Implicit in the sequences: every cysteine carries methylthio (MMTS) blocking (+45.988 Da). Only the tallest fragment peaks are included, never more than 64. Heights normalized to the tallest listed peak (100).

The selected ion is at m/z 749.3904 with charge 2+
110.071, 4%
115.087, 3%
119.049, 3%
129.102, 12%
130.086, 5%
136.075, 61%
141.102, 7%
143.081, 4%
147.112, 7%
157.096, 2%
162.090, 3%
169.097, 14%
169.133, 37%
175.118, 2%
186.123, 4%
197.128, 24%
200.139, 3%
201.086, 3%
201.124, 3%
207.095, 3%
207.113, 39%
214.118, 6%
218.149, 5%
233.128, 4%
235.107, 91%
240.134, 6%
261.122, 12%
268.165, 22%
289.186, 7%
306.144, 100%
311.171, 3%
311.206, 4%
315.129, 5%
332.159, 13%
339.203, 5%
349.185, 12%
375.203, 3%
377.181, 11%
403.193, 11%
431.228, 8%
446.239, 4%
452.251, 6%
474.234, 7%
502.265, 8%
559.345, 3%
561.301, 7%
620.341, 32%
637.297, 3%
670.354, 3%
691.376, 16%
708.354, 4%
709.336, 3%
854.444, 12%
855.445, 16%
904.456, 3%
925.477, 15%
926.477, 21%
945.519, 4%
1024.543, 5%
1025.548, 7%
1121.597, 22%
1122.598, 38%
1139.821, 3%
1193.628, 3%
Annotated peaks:
115.087,int. AA-28
129.102,y1-18
130.086,y1-17
136.075,imm Y
141.102,int. AP-28
143.081,int. AA
147.112,y1
169.097,int. AP
169.133,int. PV-28
197.128,int. PV
200.139,y2-18
201.124,y2-17
207.113,a2
214.118,int. AAA
218.149,y2
235.107,b2
240.134,int. AAP
268.165,int. APV
289.186,y3
306.144,b3
311.171,int. AAAP
332.159,int. YAP
339.203,int. AAPV
349.185,a4
377.181,b4
431.228,int. PVAY
446.239,a5
452.251,y4
474.234,b5
502.265,int. PVAYA
561.301,y11^2
620.341,y6
691.376,y7
854.444,y8
925.477,y9
1024.543,y10
1121.597,y11
Peptide: YAAAPVAYAPAYAAK [99%]
Modified residues: none | Elemental formula: C72H104N16O19 | Theoretical neutral mass: 1496.7664 Da | Precursor error: -0.1 ppm | Explained intensity: 78% | Bond coverage: 12 of 14 | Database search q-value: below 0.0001 | Protein match: Cuticle protein 7-like (LOC103519424, A0A1S3DIR9) | Neutral mass: 1496.766 Da | Order taken from the database: Y1-A2, P10-A11

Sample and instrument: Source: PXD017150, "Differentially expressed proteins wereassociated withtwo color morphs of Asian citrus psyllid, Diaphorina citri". Taxon: Diaphorina citri. The digesting enzyme was trypsin. MS used: Q Exactive.